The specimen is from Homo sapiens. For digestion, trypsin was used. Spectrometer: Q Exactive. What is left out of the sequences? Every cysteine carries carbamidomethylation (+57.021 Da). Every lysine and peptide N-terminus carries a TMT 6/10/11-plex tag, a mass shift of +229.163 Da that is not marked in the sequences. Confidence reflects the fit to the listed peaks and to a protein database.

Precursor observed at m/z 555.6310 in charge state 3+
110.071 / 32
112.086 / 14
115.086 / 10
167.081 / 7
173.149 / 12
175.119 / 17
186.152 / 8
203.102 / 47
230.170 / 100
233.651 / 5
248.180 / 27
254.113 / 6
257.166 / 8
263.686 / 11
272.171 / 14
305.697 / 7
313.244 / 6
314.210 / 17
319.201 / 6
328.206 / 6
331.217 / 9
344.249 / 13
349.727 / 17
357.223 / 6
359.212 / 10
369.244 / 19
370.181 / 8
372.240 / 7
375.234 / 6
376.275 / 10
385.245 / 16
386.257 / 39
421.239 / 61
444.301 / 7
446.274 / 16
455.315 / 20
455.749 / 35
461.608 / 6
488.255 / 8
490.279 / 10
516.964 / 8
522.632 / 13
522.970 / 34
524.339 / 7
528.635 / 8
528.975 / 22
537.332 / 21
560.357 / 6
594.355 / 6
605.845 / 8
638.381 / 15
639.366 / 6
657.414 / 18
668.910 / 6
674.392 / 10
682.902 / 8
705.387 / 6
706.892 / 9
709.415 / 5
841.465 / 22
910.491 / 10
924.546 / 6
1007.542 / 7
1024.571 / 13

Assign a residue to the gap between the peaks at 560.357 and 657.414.
The residue mass of proline (P) is 97.053, which matches the gap of 97.057.

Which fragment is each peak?
203.10: y2 +PS; 560.36: y3 +K; 657.41: y4 +P; 328.21: b4 2+; 841.47: b6 +AD; 421.24: b6 2+; 272.17: y3-NH3 2+; 233.65: b2-NH3 2+; 537.33: b3-NH3; 638.38: b4-NH3; 319.20: b4-H2O 2+; 709.42: b5-NH3; 910.49: b7-H3PO4; 455.75: b7-H3PO4 2+; 1007.54: b8-H3PO4; 682.90: b9-H3PO4 2+; 522.97: precursor-H3PO4 3+; 112.09: immonium R-NH3; 230.17: tag ion

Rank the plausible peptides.
RPATADS[Phospho]PKPS, probability 0.99

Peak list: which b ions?
b4 and b6.

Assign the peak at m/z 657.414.
What appears at m/z 657.414 is y4, namely the last 4 residues (PKPS), charge 1+.

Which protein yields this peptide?
Protein ENL (MLLT1, Q03111), residues 286 to 296.